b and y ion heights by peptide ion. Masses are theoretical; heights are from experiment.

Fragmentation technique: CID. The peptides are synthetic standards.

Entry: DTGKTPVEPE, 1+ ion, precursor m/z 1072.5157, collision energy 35
[402.198,2.0%] <b4+>
[503.246,17.0%] <b5+>
[570.277,40.0%] <y5+>
[671.325,14.0%] <y6+>
[699.367,9.0%] <b7+>
[799.420,2.0%] <y7+>
[828.410,100.0%] <b8+>
[856.441,7.0%] <y8+>
[957.489,29.0%] <y9+>

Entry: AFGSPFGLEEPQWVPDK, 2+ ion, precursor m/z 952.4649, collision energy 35
[276.134,1.1%] <b3+>
[359.193,75.9%] <y3+>
[363.166,4.6%] <b4+>
[458.261,21.8%] <y4+>
[460.219,2.3%] <b5+>
[499.751,4.6%] <y8++>
[564.272,2.3%] <y9++>
[607.287,2.3%] <b6+>
[620.814,1.1%] <y10++>
[644.340,9.2%] <y5+>
[664.309,3.4%] <b7+>
[722.859,8.0%] <y12++>
[771.385,86.2%] <y13++>
[772.399,13.8%] <y6+>
[777.393,11.5%] <b8+>
[814.901,16.1%] <y14++>
[843.412,18.4%] <y15++>
[869.452,62.1%] <y7+>
[906.436,27.6%] <b9+>
[916.946,13.8%] <y16++>
[998.494,31.0%] <y8+>
[1035.478,26.4%] <b10+>
[1127.537,47.1%] <y9+>
[1132.531,1.1%] <b11+>
[1240.621,13.8%] <y10+>
[1260.589,10.3%] <b12+>
[1297.642,33.3%] <y11+>
[1444.711,6.9%] <y12+>
[1446.669,27.6%] <b13+>
[1541.763,28.7%] <y13+>
[1545.737,100.0%] <b14+>
[1628.796,1.1%] <y14+>
[1642.790,2.3%] <b15+>
[1757.817,4.6%] <b16+>

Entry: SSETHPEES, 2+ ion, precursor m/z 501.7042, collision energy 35
[175.071,12.0%] <b2+>
[235.092,4.0%] <y2+>
[304.114,3.0%] <b3+>
[350.151,1.0%] <y6++>
[364.135,1.0%] <y3+>
[384.662,4.0%] <b7++>
[405.162,7.0%] <b4+>
[414.672,5.0%] <y7++>
[449.183,100.0%] <b8++>
[458.188,12.0%] <y8++>
[461.188,42.0%] <y4+>
[542.221,30.0%] <b5+>
[598.247,9.0%] <y5+>
[639.273,2.0%] <b6+>
[699.294,26.0%] <y6+>
[768.316,23.0%] <b7+>
[828.337,38.0%] <y7+>
[897.358,39.0%] <b8+>
[915.369,3.0%] <y8+>

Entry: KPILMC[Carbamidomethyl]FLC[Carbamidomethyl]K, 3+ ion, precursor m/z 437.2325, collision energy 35
[147.113,10.4%] <y1+>
[210.617,2.1%] <y3++>
[226.155,4.2%] <b2+>
[284.152,18.8%] <y4++>
[292.185,8.3%] <b5++>
[307.143,10.4%] <y2+>
[339.239,6.2%] <b3+>
[364.167,39.6%] <y5++>
[372.201,100.0%] <b6++>
[420.228,60.4%] <y3+>
[429.687,8.3%] <y6++>
[445.735,25.0%] <b7++>
[452.323,29.2%] <b4+>
[486.229,8.3%] <y7++>
[502.277,12.5%] <b8++>
[542.771,8.3%] <y8++>
[567.296,87.5%] <y4+>
[582.292,22.9%] <b9++>
[583.364,29.2%] <b5+>
[727.327,37.5%] <y5+>
[743.394,12.5%] <b6+>

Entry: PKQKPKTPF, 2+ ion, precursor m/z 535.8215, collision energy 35
[166.086,2.0%] <y1+>
[226.155,40.0%] <b2+>
[241.658,2.0%] <b4++>
[263.139,100.0%] <y2+>
[354.214,43.0%] <b3+>
[359.218,3.0%] <y6++>
[364.187,25.0%] <y3+>
[404.756,7.0%] <b7++>
[423.248,2.0%] <y7++>
[453.282,30.0%] <b8++>
[482.309,31.0%] <b4+>
[487.295,21.0%] <y8++>
[492.282,14.0%] <y4+>
[589.334,58.0%] <y5+>
[707.456,34.0%] <b6+>
[717.429,27.0%] <y6+>
[808.504,51.0%] <b7+>
[845.488,34.0%] <y7+>

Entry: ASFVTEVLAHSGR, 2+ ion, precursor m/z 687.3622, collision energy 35
[232.140,5.0%] <y2+>
[306.145,8.0%] <b3+>
[319.172,23.0%] <y3+>
[370.214,4.0%] <y7++>
[405.213,9.0%] <b4+>
[434.735,3.0%] <y8++>
[456.231,68.0%] <y4+>
[485.259,25.0%] <y9++>
[506.261,5.0%] <b5+>
[527.268,100.0%] <y5+>
[528.280,25.0%] <b10++>
[534.793,25.0%] <y10++>
[571.796,13.0%] <b11++>
[600.306,8.0%] <b12++>
[608.328,42.0%] <y11++>
[635.304,14.0%] <b6+>
[640.353,85.0%] <y6+>
[651.844,15.0%] <y12++>
[734.372,14.0%] <b7+>
[739.421,59.0%] <y7+>
[847.456,13.0%] <b8+>
[868.464,50.0%] <y8+>
[918.493,12.0%] <b9+>
[969.511,97.0%] <y9+>
[1055.552,22.0%] <b10+>
[1068.580,17.0%] <y10+>
[1142.584,9.0%] <b11+>
[1199.605,3.0%] <b12+>
[1215.648,2.0%] <y11+>

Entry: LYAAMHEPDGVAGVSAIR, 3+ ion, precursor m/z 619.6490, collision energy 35
[277.155,7.3%] <b2+>
[288.203,4.9%] <y2+>
[337.203,9.8%] <y7++>
[348.192,2.4%] <b3+>
[359.240,24.4%] <y3+>
[419.229,2.4%] <b4+>
[446.272,58.5%] <y4+>
[514.729,4.9%] <b9++>
[521.288,7.3%] <y11++>
[543.240,9.8%] <b10++>
[545.341,29.3%] <y5+>
[585.809,12.2%] <y12++>
[592.774,68.3%] <b11++>
[602.362,100.0%] <y6+>
[628.292,14.6%] <b12++>
[654.339,4.9%] <y13++>
[656.803,31.7%] <b13++>
[673.399,70.8%] <y7+>
[706.337,26.8%] <b14++>
[719.859,9.8%] <y14++>
[749.853,39.0%] <b15++>
[755.378,17.1%] <y15++>
[772.468,2.4%] <y8+>
[785.372,4.9%] <b16++>
[790.896,95.1%] <y16++>
[816.371,4.9%] <b7+>
[829.489,7.3%] <y9+>
[841.914,4.9%] <b17++>
[872.428,4.9%] <y17++>
[1085.472,7.3%] <b10+>
[1184.541,9.8%] <b11+>

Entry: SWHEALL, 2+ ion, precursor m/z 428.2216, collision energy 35
[132.102,21.0%] <y1+>
[245.186,10.0%] <y2+>
[274.119,2.0%] <b2+>
[362.674,15.0%] <b6++>
[384.706,2.0%] <y6++>
[411.178,18.0%] <b3+>
[540.220,2.0%] <b4+>
[582.325,3.0%] <y5+>
[611.257,19.0%] <b5+>
[724.341,100.0%] <b6+>